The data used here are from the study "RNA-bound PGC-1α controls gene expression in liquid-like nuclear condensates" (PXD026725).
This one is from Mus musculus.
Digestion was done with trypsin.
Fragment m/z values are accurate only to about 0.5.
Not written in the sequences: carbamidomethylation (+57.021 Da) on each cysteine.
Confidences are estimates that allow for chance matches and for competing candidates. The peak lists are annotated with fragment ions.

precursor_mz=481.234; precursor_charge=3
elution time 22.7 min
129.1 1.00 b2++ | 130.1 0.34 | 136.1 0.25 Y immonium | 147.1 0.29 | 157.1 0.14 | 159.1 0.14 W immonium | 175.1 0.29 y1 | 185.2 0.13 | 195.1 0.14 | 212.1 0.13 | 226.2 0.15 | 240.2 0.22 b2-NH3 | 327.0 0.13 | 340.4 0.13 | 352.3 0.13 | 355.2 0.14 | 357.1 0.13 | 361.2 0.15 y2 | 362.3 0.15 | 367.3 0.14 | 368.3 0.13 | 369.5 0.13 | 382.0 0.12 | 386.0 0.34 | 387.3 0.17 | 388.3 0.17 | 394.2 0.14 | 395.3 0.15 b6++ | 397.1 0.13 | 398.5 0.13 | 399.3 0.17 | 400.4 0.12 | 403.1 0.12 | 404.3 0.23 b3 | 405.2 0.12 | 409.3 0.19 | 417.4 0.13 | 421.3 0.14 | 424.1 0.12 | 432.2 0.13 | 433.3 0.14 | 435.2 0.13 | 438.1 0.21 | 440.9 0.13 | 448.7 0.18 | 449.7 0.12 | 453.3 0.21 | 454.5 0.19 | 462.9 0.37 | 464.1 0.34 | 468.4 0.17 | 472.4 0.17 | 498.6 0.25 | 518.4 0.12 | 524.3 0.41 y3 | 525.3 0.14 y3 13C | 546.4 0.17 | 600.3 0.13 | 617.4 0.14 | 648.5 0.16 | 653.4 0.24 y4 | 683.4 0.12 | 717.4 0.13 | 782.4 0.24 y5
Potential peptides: {"KQM(ox)QKEEYWR": "firm, 99%"}
PTMs: oxidation on M3 | Elemental formula: C63H96N18O19S | Calculated mass: 1440.6820 Da | Bond coverage: 7 of 9 | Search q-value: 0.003 | Organism: Mus musculus